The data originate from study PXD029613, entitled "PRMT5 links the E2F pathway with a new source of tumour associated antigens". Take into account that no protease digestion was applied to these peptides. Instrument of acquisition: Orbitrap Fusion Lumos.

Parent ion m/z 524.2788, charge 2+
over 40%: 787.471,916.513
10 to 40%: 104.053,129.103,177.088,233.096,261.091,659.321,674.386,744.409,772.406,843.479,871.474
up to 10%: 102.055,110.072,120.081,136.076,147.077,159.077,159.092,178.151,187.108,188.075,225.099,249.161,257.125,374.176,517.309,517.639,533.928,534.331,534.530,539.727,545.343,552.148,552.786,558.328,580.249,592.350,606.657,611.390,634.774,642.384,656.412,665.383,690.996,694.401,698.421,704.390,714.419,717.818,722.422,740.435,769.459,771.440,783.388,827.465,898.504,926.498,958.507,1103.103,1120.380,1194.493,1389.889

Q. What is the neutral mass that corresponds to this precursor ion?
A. The calculation (m/z − 1.00728) × 2 returns 1046.543 Da.

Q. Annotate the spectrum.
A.
  177.088 y2
  545.343 y5
  674.386 y6
  787.471 y7
  916.513 y8
  261.091 b2
  374.176 b3
  659.321 b5
  772.406 b6
  871.474 b7
  958.507 b8
  159.077 y2-H2O
  769.459 y7-H2O
  898.504 y8-H2O
  233.096 a2
  744.409 a6
  843.479 a7
  187.108 internal VS
  102.055 immonium E
  104.053 immonium M

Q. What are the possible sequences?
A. MELERIVSA [99%]